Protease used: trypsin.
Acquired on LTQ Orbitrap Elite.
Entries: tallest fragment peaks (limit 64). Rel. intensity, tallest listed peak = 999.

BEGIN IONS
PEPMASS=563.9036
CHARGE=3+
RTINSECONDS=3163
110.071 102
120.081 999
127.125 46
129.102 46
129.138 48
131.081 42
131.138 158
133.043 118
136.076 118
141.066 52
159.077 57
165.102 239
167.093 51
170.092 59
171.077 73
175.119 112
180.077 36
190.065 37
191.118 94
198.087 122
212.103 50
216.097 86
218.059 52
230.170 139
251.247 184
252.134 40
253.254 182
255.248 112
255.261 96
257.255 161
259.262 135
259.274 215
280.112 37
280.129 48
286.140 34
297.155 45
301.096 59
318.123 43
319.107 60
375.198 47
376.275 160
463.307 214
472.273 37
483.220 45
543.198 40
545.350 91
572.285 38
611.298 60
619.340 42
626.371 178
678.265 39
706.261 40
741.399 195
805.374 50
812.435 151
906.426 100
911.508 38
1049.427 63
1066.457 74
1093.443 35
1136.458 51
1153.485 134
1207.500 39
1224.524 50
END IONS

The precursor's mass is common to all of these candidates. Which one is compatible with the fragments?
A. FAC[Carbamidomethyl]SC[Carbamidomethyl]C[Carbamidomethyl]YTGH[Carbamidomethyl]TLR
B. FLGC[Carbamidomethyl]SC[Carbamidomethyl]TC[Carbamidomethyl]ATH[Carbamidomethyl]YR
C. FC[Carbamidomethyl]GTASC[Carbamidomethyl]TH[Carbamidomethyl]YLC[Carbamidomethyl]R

Final answer: C, FC[Carbamidomethyl]GTASC[Carbamidomethyl]TH[Carbamidomethyl]YLC[Carbamidomethyl]R. Tally of matched b and y ions: 3 for A, 2 for B and 7 for C.

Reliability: high
Fragment matches:
ion	m/z
imm(H)	110.071
imm(F)	120.081
imm(C(cam))	133.043
imm(Y)	136.076
y1	175.119
a2	280.112
int. C[Carbamidomethyl]GT-H2O	301.096
y2-NH3	318.123
int. C[Carbamidomethyl]GT	319.107
int. SC[Carbamidomethyl]TH[Carbamidomethyl]	543.198
int. TH[Carbamidomethyl]YL	572.285
y4	611.298
y5	805.374
y6	906.426
y7-NH3	1049.427
y7	1066.457
y8-NH3	1136.458
y8	1153.485
y9-NH3	1207.500
y9	1224.524